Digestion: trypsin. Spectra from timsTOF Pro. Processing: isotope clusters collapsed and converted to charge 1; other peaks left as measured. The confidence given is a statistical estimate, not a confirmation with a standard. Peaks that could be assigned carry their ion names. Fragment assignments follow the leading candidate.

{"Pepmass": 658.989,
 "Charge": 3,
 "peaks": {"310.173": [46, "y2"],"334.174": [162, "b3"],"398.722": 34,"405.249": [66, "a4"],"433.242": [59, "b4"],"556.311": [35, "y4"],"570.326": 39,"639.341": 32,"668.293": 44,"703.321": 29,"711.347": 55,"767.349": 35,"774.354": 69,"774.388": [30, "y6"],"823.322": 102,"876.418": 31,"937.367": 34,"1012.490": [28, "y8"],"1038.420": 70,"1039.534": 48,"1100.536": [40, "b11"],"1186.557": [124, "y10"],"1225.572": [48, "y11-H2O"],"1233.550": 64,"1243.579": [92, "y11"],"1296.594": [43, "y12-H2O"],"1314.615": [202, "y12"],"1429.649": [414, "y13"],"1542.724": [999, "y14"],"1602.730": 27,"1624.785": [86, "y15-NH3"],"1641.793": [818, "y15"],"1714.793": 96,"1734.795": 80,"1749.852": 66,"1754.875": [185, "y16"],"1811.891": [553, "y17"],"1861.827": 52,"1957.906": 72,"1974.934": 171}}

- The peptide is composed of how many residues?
  Residues: 18.

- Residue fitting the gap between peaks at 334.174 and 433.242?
  The interval measures 99.068 and matches valine (V), residue mass 99.068.

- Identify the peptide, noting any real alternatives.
  YGIVLDAGSSHTSMFVYK [0.99]

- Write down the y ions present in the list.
  y2, y4, y6, y8, y10, y11, y12, y13, y14, y15, y16 and y17.

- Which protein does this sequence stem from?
  Ectonucleoside triphosphate diphosphohydrolase 2 (Entpd2, O55026), residues 40 to 57.

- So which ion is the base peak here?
  That peak, m/z 1542.724, is y14: the last 14 residues (LDAGSSHTSMFVYK), charge 1+.

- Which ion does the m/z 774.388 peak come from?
  The peak at m/z 774.388 is y6: the last 6 residues (SMFVYK), charge 1+.